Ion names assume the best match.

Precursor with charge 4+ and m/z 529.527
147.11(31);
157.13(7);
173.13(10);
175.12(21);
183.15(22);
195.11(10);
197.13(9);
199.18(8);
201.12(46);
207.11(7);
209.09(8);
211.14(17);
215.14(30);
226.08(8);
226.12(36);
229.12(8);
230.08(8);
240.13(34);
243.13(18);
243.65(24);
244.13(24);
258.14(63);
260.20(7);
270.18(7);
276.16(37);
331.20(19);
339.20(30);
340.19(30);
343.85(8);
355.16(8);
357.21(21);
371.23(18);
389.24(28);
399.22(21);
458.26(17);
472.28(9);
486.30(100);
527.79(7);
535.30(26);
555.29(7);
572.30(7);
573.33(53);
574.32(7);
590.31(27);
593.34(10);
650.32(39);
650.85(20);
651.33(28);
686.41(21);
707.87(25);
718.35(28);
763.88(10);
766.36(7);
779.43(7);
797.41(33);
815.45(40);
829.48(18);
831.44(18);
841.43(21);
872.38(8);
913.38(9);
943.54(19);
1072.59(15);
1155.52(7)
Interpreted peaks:
m/z 147.11: y1
m/z 173.13: internal-LS-28
m/z 183.15: internal-PL-28
m/z 201.12: internal-LS
m/z 211.14: internal-PL
m/z 215.14: internal-LE-28
m/z 226.12: b2-18
m/z 229.12: internal-DL
m/z 230.08: internal-ND
m/z 243.13: internal-LE
m/z 243.65: y4^2+
m/z 244.13: b2
m/z 258.14: y2-18
m/z 276.16: y2
m/z 339.20: b3-18
m/z 340.19: b3-17
m/z 357.21: b3
m/z 371.23: y3-18
m/z 389.24: y3
m/z 399.22: y7-18^2+
m/z 458.26: internal-KLES
m/z 472.28: y8^2+
m/z 486.30: y4
m/z 527.79: y9-18^2+
m/z 573.33: y5
m/z 593.34: y10^2+
m/z 650.85: y11^2+
m/z 686.41: y6
m/z 707.87: y12^2+
m/z 815.45: y7
m/z 913.38: b8-17
m/z 943.54: y8
m/z 1072.59: y9
m/z 1155.52: b10-17
Matches:
  DKLESQNDLEKELSPLEK (99%)
Backbone bonds with an ion: 14 of 17
Protein: TOM70 (MEDL_47691, A0A8S3TN41)

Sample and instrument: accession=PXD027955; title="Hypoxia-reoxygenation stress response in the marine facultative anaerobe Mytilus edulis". The sample originates from Mytilus edulis. Conditions of this sample: material: digestive gland mitochondria; extract: phosphoprotein enrichment; treatment: hypoxia-reoxygenation (10 min anoxia, 15 min reoxygenation). The proteins were cleaved with trypsin. Analysis was carried out on Q Exactive.